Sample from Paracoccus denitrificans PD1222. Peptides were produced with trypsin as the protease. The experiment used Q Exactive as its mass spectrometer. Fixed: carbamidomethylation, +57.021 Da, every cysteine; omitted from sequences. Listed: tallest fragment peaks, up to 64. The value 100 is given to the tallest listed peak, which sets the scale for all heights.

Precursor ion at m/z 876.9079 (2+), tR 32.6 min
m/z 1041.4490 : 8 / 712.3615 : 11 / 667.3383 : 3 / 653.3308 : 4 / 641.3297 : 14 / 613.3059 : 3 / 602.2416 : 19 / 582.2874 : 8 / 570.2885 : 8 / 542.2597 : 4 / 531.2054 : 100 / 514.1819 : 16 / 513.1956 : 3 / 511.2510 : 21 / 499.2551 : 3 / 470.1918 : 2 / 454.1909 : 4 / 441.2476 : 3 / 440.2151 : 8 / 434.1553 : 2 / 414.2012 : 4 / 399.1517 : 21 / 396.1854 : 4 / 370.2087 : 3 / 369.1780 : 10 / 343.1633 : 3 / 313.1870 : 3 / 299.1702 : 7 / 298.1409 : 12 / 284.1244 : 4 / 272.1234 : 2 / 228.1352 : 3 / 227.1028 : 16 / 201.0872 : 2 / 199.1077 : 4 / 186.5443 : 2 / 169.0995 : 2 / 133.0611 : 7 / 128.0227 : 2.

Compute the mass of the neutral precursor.
1751.801 Da, from (m/z − 1.00728) × 2.

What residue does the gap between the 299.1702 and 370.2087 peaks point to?
With a residue mass of 71.0371, alanine (A) matches the gap of 71.0385.

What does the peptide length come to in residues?
Length: 19 residues.

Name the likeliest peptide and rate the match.
AVQAEAAAPAEAAAPEGDN
Certainty: 0.99
Competing matches: none

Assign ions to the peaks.
133.0611 -> y1, 199.1077 -> int PE-CO, 201.0872 -> int AE, 227.1028 -> int PE, 228.1352 -> int VQ, 272.1234 -> int AEA, 284.1244 -> int PEG, 298.1409 -> int PAE, 299.1702 -> b3, 343.1633 -> int AEAA, 369.1780 -> int APAE, 370.2087 -> b4, 399.1517 -> int PEGD, 434.1553 -> y4, 440.2151 -> int PAEAA, 499.2551 -> b5, 511.2510 -> int PAEAAA, 513.1956 -> y5-H2O, 514.1819 -> y5-NH3, 531.2054 -> y5, 570.2885 -> b6, 602.2416 -> y6, 641.3297 -> b7, 712.3615 -> b8, 1041.4490 -> y11

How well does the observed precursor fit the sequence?
Since the calculated m/z is 876.9054, the error works out to +2.9 ppm.

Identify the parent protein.
Large ribosomal subunit protein uL3 (rplC, A1B027), residues 227 to 245.